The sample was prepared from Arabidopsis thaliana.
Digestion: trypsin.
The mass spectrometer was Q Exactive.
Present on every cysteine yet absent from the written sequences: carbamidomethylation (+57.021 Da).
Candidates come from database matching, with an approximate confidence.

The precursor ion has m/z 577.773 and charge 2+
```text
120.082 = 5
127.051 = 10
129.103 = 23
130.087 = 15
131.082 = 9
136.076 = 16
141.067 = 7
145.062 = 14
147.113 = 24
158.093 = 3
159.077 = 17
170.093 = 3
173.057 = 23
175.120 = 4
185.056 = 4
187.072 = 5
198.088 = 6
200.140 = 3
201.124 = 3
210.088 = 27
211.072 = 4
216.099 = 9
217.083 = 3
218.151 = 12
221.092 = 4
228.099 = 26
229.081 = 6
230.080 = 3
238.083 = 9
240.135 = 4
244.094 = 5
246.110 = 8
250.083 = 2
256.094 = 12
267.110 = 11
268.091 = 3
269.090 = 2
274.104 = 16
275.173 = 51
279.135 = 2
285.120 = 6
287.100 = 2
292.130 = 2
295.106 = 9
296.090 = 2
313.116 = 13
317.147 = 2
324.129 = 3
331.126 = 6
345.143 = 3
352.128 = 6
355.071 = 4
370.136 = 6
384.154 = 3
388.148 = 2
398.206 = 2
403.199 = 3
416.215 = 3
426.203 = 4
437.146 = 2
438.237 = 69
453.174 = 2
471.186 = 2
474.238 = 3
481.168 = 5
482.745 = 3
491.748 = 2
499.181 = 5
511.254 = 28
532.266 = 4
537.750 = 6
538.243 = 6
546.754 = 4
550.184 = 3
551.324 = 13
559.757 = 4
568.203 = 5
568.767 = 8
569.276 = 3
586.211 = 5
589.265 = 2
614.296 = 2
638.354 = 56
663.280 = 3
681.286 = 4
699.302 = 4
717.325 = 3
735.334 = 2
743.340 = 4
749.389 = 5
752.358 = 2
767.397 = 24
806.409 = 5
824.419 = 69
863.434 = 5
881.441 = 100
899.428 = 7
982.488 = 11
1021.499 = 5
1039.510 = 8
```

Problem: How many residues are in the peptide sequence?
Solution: Number of residues: 12.

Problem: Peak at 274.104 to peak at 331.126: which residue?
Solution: The separation is 57.022, consistent with glycine (G) at residue mass 57.021.

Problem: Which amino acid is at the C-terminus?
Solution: The residue is lysine (K).

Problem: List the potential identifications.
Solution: N[+0.9840]GTGGESIYGAK, very strong

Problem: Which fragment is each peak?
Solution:
129.103: y(1)-H2O
130.087: y(1)-NH3
131.082: int(GT-CO)
136.076: immonium Y
141.067: int(GT-H2O)
145.062: a(2)
147.113: y(1)
159.077: int(GT)
173.057: b(2)
187.072: int(GE)
198.088: int(GTG-H2O)
200.140: y(2)-H2O
201.124: y(2)-NH3
216.099: int(GTG)
217.083: int(ES)
218.151: y(2)
221.092: int(YG)
244.094: int(GGE)
246.110: a(3)
256.094: b(3)-H2O
274.104: b(3)
275.173: y(3)
292.130: int(YGA)
313.116: b(4)-H2O
331.126: b(4)
345.143: int(TGGE)
370.136: b(5)-H2O
388.148: b(5)
438.237: y(4)
482.745: y(10)-H2O 2+
491.748: y(10) 2+
499.181: b(6)-H2O
511.254: y(11)-H2O 2+
551.324: y(5)
568.767: parent-H2O 2+
586.211: b(7)-H2O
638.354: y(6)
699.302: b(8)-H2O
749.389: y(7)-H2O
767.397: y(7)
806.409: y(8)-H2O
824.419: y(8)
863.434: y(9)-H2O
881.441: y(9)
982.488: y(10)
1021.499: y(11)-H2O
1039.510: y(11)

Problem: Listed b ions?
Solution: b2, b3, b4 and b5.

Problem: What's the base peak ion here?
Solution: mz=881.441; ion=y(9); description=the last 9 residues (GGESIYGAK), charge 1+

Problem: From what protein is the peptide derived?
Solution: Peptidyl-prolyl cis-trans isomerase CYP19-2 (CYP19-2, Q9SKQ0), residues 79 to 90; the same sequence is also encoded elsewhere (other genes: 2).